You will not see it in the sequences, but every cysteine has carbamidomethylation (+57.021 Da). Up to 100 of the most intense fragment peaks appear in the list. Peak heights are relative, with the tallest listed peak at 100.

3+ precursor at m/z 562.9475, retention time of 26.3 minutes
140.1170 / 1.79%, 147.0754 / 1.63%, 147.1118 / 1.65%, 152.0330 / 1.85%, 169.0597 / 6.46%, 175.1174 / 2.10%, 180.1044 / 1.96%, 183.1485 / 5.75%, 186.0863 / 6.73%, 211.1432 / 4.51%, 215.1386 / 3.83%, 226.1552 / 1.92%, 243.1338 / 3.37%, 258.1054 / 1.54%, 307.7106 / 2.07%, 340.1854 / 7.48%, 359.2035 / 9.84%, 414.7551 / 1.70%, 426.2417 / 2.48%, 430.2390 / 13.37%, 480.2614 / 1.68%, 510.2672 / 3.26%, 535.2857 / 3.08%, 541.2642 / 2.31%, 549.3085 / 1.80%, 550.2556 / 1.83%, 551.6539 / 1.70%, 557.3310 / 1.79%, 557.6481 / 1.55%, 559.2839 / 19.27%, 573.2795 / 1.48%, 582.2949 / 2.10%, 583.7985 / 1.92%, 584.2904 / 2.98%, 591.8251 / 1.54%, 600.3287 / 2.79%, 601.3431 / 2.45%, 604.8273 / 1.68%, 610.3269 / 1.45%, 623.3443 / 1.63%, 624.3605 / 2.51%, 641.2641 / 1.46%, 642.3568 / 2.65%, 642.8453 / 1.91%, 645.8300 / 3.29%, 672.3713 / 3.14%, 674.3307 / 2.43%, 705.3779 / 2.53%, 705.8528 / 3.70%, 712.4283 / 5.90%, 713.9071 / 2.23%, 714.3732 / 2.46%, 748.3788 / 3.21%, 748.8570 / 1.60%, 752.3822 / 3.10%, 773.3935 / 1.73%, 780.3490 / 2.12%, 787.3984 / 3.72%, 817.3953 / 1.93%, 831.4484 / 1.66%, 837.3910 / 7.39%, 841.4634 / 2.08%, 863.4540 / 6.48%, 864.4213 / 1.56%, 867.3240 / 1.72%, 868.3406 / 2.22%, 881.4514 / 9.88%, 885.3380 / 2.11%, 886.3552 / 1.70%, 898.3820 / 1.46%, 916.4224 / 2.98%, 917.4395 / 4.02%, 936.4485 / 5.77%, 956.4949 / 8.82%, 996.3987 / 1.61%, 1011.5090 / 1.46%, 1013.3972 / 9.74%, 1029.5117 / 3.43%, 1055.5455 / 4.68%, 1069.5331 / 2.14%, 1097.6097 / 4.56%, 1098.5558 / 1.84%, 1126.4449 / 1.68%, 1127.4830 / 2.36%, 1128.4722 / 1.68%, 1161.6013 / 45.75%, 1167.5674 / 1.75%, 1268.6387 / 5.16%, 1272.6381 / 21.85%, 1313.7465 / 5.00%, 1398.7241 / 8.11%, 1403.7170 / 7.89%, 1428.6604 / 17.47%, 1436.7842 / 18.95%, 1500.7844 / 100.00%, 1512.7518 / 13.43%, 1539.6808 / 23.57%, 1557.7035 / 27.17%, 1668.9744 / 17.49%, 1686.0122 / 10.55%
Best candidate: SSNDTITHIQAESGVK, probable, 90%
Mods: none
Molecular formula: C69H115N21O28
Theoretical neutral mass: 1685.8220 Da
Cleavages seen: 7 of 15
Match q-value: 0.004
Taxon: Drosophila melanogaster
Peak labels: a2 (147.0754); y1 (147.1118); y10^2 (535.2857); y6-NH3 (573.2795); y11^2 (591.8251); y12^2 (642.3568); y14-NH3^2 (748.3788); y8 (831.4484); y13 (1398.7241); y14 (1512.7518)

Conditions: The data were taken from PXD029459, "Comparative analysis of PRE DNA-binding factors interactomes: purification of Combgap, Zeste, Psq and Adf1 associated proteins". Species: Drosophila melanogaster. Affinity purification coupled to mass spectrometry was used to identify proteins associated with four Polycomb Response Element DNA-binding factors (Combgap, Psq, Zeste and Adf1) in Drosophila. Nuclear extracts from S2 cells were immunoprecipitated with polyclonal antibodies against each factor or with non-immune rabbit IgG as a control, each in triplicate. Experimental condition: strain: S2 cells; material: nuclear extract; extract: immunoprecipitation eluate. The protein sample was treated with trypsin for digestion. Analysis was carried out on Orbitrap Fusion Lumos.